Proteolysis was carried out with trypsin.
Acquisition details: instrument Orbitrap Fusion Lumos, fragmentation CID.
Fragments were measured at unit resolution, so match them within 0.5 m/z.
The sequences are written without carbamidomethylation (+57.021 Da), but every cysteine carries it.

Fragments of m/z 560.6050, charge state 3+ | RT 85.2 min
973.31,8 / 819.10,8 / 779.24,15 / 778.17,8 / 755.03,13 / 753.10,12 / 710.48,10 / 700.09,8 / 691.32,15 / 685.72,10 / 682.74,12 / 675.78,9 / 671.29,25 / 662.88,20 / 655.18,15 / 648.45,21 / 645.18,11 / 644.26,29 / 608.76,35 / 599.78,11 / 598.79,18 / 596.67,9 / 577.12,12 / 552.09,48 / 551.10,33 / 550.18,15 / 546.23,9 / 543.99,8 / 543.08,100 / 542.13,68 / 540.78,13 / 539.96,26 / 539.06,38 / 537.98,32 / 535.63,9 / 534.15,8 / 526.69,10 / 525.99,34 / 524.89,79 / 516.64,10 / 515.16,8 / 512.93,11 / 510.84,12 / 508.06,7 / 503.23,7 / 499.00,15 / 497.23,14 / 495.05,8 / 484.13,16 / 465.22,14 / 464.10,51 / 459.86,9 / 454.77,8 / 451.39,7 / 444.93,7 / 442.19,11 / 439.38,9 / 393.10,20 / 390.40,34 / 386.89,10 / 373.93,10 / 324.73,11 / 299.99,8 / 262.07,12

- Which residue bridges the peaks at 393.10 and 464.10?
  The observed gap, 71.00, agrees with the residue mass of alanine (A), 71.04.

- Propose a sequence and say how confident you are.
  1) GNQALACSVMAIAMSR - firm

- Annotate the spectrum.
  262.07 = y(2) | 299.99 = b(3) | 324.73 = y(6)++ | 390.40 = y(7)++ | 393.10 = y(3) | 442.19 = b(9)-H2O++ | 451.39 = b(9)++ | 464.10 = y(4) | 465.22 = y(4) isotope | 484.13 = b(5) | 516.64 = b(10)++ | 543.08 = b(11)-H2O++ | 552.09 = b(11)++ | 577.12 = y(5) | 598.79 = y(11)++ | 608.76 = b(12)++ | 644.26 = b(13)++ | 655.18 = y(12)++ | 755.03 = y(14)++ | 779.24 = y(7)

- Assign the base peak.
  m/z 543.08 is due to b(11)-H2O++, that is, the first 11 residues (GNQALACSVMA), charge 2+ after loss of water.